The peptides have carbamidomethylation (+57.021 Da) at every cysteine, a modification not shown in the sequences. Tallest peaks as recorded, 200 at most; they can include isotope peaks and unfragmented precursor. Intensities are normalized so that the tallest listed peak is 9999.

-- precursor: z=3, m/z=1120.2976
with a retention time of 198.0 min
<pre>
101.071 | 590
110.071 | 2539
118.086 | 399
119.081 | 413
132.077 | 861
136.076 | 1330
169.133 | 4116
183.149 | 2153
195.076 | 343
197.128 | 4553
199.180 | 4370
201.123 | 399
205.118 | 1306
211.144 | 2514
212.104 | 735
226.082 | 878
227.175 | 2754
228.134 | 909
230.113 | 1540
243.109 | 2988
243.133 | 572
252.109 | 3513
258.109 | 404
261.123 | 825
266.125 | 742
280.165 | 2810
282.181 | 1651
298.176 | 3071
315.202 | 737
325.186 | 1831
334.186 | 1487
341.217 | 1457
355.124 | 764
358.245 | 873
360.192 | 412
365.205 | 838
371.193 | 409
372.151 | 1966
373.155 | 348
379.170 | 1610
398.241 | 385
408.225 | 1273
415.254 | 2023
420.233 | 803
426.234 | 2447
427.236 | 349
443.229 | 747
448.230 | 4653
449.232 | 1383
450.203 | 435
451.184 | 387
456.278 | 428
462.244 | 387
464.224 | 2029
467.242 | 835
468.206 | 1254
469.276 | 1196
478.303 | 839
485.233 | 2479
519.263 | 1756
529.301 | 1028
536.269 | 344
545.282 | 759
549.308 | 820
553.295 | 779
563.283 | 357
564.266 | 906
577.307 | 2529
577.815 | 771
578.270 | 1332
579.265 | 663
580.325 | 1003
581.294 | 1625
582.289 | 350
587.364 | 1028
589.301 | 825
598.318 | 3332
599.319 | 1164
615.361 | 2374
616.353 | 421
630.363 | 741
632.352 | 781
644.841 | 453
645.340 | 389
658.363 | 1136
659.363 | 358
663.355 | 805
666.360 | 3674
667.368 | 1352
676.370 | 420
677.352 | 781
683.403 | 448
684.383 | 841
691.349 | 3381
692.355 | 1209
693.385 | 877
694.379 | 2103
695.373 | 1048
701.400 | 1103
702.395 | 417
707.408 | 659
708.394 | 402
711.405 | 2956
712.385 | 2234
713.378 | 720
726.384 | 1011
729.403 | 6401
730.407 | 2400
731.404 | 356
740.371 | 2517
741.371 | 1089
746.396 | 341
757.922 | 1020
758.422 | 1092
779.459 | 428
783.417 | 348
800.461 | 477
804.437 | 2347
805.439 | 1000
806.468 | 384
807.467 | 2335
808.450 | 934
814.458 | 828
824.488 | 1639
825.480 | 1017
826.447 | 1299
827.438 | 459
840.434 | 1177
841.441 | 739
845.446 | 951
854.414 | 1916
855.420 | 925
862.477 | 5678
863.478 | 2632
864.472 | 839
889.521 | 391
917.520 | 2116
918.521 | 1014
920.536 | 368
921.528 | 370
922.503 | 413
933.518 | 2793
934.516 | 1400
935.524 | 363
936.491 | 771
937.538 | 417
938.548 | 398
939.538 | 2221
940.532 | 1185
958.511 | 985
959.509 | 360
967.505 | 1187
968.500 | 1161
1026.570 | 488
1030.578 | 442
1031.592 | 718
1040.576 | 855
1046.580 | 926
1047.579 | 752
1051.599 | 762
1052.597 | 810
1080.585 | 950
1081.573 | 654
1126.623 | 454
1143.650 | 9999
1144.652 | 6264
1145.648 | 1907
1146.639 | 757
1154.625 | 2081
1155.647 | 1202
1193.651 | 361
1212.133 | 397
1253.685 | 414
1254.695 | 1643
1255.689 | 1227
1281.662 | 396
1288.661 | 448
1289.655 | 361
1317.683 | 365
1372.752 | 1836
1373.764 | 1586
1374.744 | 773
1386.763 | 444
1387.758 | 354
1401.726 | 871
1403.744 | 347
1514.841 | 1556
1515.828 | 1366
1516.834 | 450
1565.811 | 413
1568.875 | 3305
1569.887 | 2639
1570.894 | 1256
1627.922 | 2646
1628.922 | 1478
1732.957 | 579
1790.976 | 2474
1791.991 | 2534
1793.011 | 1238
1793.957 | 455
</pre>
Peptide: LLNQELLLNPTHQIYPVTQPLAPVHNPISV
Match confidence: secure, 99%
Formula: C155H248N40O43
Precursor error: +7.8 ppm
Explained intensity: 54%
Protein: Beta-casein (CSN2, P05814)
Measured neutral mass: 3357.871 Da
Annotated peaks:
m/z 118.086: y1
m/z 205.118: y2
m/z 415.254: y4
m/z 529.301: y5
m/z 666.360: y6
m/z 862.477: y8
m/z 933.518: y9
m/z 1143.650: y11
m/z 1372.752: y13
m/z 1568.875: y15
m/z 1154.625: y21^2
m/z 227.175: b2
m/z 341.217: b3
m/z 469.276: b4
m/z 598.318: b5
m/z 711.405: b6
m/z 824.488: b7
m/z 1051.599: b9
m/z 1386.763: b12
m/z 1514.841: b13
m/z 757.922: b13^2
m/z 1627.922: b14
m/z 814.458: b14^2
m/z 1790.976: b15
m/z 845.446: y8-17
m/z 1126.623: y11-17
m/z 1253.685: y12-18
m/z 1254.695: y12-17
m/z 581.294: b5-17
m/z 693.385: b6-18
m/z 694.379: b6-17
m/z 806.468: b7-18
m/z 807.467: b7-17
m/z 920.536: b8-17
m/z 199.180: a2
m/z 683.403: a6
m/z 280.165: int(PVT-18)
m/z 282.181: int(PLA)
m/z 298.176: int(PVT)
m/z 325.186: int(LNP)
m/z 334.186: int(PVH)
m/z 360.192: int(YPV)
m/z 371.193: int(QEL)
m/z 372.151: int(NQE)
m/z 426.234: int(LNPT)
m/z 448.230: int(PVHN)
m/z 462.244: int(HNPI)
m/z 464.224: int(PTHQ)
m/z 478.303: int(PLAPV)
m/z 485.233: int(LNQE)
m/z 545.282: int(PVHNP)
m/z 577.307: int(PTHQI)
m/z 615.361: int(PLAPVH)
m/z 658.363: int(PVHNPI)
m/z 740.371: int(PTHQIY)
m/z 101.071: imm. Q
m/z 110.071: imm. H
m/z 136.076: imm. Y
m/z 373.155: int(NQE) isotope
m/z 427.236: int(LNPT) isotope
m/z 449.232: int(PVHN) isotope
m/z 599.319: b5 isotope
m/z 659.363: int(PVHNPI) isotope
m/z 667.368: y6 isotope
m/z 741.371: int(PTHQIY) isotope
m/z 758.422: b13^2 isotope
m/z 863.478: y8 isotope
m/z 934.516: y9 isotope
m/z 935.524: y9 2nd isotope
m/z 1052.597: b9 isotope
m/z 1144.652: y11 isotope
m/z 1145.648: y11 2nd isotope
m/z 1255.689: y12-17 isotope
m/z 1373.764: y13 isotope
m/z 1387.758: b12 isotope
m/z 1569.887: y15 isotope
m/z 1570.894: y15 2nd isotope
m/z 1628.922: b14 isotope
m/z 1791.991: b15 isotope

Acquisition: The sample was sourced from Homo sapiens. Recorded for this sample: material: breast tumour tissue (FFPE) spiked with super-SILAC mix. The fragments were produced by HCD.